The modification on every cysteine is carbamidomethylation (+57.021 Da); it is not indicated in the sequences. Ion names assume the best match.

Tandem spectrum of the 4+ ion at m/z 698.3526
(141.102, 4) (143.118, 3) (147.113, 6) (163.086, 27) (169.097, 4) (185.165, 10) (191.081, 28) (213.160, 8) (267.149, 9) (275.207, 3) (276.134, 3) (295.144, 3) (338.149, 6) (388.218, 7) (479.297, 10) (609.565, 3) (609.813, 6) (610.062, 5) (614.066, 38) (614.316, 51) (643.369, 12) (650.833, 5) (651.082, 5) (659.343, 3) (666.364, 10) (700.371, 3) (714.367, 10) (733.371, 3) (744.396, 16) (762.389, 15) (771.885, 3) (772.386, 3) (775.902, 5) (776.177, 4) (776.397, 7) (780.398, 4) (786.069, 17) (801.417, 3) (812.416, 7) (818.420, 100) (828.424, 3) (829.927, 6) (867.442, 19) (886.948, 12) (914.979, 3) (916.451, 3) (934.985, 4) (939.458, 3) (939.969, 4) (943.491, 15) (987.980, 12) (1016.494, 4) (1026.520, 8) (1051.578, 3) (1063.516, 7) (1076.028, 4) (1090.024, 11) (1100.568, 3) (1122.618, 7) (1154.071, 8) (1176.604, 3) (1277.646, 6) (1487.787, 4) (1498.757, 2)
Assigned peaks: 147.113 = y1; 275.207 = y2; 479.297 = y4; 714.367 = y12 2+; 771.885 = y13 2+; 828.424 = y14 2+; 733.371 = y19 3+; 762.389 = y20 3+; 786.069 = y21 3+; 818.420 = y22 3+; 614.066 = y22 4+; 867.442 = y23 3+; 650.833 = y23 4+; 191.081 = b1; 338.149 = b2; 1090.024 = b19-H2O 2+; 163.086 = a1; 141.102 = int PA-CO; 169.097 = int PA; 185.165 = int VI-CO; 213.160 = int VI; 614.316 = y22 4+ 13C; 651.082 = y23 4+ 13C; 772.386 = y13 2+ 13C
Assignment: (carb)-FFPASADRTVIDYNGERTLDGFKK
Match probability: 90%
Modifications: carbamylation on the N-terminus
Monoisotopic mass: 2789.3773 Da
Explained intensity: 62%
Bond coverage: 11 of 23
Precursor neutral mass: 2789.381 Da
Stretches of unproven order: A6-V10, Y13-D20, G21-F22

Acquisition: Source species: Homo sapiens. Conditions of this sample: strain: NB4; material: cells; medium: RPMI-1640; method: label-free nanoLC-MS/MS, Q Exactive, Top10 HCD. Proteins were cut into peptides with trypsin. These are HCD spectra.